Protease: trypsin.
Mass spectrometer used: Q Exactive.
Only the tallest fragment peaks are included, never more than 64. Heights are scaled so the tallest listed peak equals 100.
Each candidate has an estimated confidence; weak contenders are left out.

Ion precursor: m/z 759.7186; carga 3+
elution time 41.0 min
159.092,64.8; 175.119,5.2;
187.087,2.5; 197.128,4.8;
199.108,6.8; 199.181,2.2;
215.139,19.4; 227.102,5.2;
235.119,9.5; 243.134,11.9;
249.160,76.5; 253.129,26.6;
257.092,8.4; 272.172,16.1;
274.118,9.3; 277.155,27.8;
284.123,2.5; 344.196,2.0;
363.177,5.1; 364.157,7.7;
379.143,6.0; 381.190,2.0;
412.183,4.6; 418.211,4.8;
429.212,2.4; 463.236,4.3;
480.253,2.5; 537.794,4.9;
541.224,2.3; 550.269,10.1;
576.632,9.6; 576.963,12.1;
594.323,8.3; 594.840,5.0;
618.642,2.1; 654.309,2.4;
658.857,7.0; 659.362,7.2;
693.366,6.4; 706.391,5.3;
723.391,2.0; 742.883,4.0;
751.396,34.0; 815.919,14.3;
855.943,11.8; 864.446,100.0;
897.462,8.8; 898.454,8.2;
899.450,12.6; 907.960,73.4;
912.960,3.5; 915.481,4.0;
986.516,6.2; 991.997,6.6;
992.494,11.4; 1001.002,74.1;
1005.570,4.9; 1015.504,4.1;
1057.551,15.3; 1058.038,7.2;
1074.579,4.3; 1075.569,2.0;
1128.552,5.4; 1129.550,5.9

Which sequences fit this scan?
- YLWSPEGQEIAANNYLRPR - 99%

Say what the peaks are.
159.09 = Imm-W; 175.12 = y1; 199.11 = internal-PE-CO; 215.14 = internal-EI-CO; 227.10 = internal-PE; 243.13 = internal-EI; 249.16 = a2; 272.17 = y2; 274.12 = internal-WS; 277.16 = b2; 284.12 = internal-PEG; 412.18 = internal-PEGQ; 463.24 = b3; 537.79 = y9²⁺; 541.22 = internal-PEGQE; 550.27 = b4; 654.31 = internal-PEGQEI; 658.86 = y11²⁺; 659.36 = y11²⁺ isotope; 742.88 = y13-NH3²⁺; 751.40 = y13²⁺; 815.92 = y14²⁺; 864.45 = y15²⁺; 899.45 = y16-NH3²⁺; 907.96 = y16²⁺; 915.48 = y7-NH3; 986.52 = y8-NH3; 992.00 = y17-H2O²⁺; 992.49 = y17-NH3²⁺; 1001.00 = y17²⁺; 1057.55 = y18²⁺; 1074.58 = y9

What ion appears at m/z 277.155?
You are looking at b2 at m/z 277.155, which corresponds to the first 2 residues (YL), charge 1+.